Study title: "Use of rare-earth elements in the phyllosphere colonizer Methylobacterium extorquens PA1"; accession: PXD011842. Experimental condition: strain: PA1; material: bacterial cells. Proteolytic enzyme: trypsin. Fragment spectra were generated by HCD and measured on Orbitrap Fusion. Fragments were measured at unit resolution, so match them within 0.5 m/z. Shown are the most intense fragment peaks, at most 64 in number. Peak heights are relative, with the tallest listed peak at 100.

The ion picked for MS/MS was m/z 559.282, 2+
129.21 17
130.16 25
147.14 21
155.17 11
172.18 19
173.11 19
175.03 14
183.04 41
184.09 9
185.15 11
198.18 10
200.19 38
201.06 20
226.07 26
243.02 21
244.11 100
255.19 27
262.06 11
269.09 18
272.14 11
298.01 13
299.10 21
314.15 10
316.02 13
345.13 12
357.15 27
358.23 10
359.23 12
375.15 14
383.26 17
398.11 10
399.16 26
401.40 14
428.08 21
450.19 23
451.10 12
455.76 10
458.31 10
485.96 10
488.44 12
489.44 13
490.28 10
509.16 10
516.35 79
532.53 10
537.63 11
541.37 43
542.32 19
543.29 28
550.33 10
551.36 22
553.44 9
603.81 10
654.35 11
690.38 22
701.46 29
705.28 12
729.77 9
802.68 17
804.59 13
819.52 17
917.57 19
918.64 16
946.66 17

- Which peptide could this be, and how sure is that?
  EADTC(+57.02)LALPK [near certain]

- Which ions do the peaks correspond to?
  147.14	y1
244.11	y2
357.15	y3
541.37	y5
701.46	y6
917.57	y8
316.02	b3
690.38	b6
226.07	y2-H2O
183.04	b2-H2O
298.01	b3-H2O
399.16	b4-H2O
173.11	a2
550.33	precursor-H2O(2+)
542.32	y5 M+1